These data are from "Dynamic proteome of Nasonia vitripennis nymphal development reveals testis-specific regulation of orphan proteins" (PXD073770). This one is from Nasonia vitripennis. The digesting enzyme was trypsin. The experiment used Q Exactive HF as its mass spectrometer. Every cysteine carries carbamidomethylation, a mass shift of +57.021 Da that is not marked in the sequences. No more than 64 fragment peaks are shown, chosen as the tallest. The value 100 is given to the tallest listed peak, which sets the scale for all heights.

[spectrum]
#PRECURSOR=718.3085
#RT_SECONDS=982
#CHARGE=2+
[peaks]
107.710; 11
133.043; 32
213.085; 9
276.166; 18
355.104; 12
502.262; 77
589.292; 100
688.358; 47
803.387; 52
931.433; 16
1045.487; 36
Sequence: ETCNQDVSPETR 99%
PTMs: only the fixed ones | Molecular formula: C55H90N18O25S | Error: -1.4 ppm | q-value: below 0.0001 | Protein match: Phosphatidate cytidylyltransferase, mitochondrial (A0A7M7H3M4)
Ion assignments: 133.043 (immonium C(cam)) | 213.085 (b2-H2O) | 276.166 (y2) | 502.262 (y4) | 589.292 (y5) | 688.358 (y6) | 803.387 (y7) | 1045.487 (y9)